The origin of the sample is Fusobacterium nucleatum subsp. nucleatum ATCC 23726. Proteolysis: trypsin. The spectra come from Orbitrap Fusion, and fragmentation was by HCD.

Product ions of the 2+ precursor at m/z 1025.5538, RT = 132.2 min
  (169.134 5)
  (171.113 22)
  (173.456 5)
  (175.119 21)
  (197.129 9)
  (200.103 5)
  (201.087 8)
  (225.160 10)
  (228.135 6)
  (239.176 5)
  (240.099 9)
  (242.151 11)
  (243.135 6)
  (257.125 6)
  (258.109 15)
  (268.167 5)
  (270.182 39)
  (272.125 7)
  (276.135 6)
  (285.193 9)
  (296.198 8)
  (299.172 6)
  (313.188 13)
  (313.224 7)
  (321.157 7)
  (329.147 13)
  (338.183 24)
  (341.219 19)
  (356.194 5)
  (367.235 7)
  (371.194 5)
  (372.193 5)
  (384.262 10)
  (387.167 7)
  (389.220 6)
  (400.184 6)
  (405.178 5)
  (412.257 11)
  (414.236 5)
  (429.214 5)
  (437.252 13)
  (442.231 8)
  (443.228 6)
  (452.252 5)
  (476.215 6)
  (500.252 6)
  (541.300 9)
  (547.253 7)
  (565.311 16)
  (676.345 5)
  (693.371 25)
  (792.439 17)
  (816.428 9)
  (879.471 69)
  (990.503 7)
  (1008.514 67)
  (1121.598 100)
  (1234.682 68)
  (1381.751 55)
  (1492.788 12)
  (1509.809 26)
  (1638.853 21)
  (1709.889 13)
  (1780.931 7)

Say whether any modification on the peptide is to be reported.
No, nothing to report.

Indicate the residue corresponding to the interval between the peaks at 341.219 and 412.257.
The gap equals 71.038 and corresponds to alanine (A), which has a residue mass of 71.037.

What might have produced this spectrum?
GLVAAEQFILESVQQVYR - 99%

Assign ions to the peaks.
- 1121.598: y9
- 879.471: y7
- 1234.682: y10
- 1008.514: y8
- 1381.751: y11
- 270.182: b3
- 1509.809: y12
- 693.371: y5
- 338.183: y2
- 171.113: b2
- 1638.853: y13
- 175.119: y1
- 341.219: b4
- 792.439: y6
- 565.311: y4
- 258.109: internal EQ
- 1709.889: y14
- 437.252: y3
- 329.147: internal AEQ
- 1492.788: y12-NH3
- 412.257: b5
- 242.151: internal VAA
- 384.262: a5
- 240.099: internal EQ-H2O
- 541.300: b6
- 816.428: b8
- 201.087: internal AE
- 990.503: y8-H2O
- 272.125: internal AAE
- 387.167: internal EQF-H2O
- 313.224: a4
- 1780.931: y15
- 321.157: y2-NH3
- 400.184: internal AAEQ
- 443.228: internal SVQQ
- 228.135: internal VQ
- 476.215: internal AEQF
- 389.220: internal QFI
- 257.125: internal QQ
- 276.135: internal QF
- 243.135: internal LE
- 371.194: internal VAAE
- 356.194: internal VQQ
- 676.345: y5-NH3
- 405.178: internal EQF

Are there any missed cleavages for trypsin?
The peptide contains none.

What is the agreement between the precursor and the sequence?
Error +1.7 ppm vs. calculated m/z 1025.5520.

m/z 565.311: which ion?
The signal at m/z 565.311 corresponds to y4, namely the last 4 residues (QVYR), charge 1+.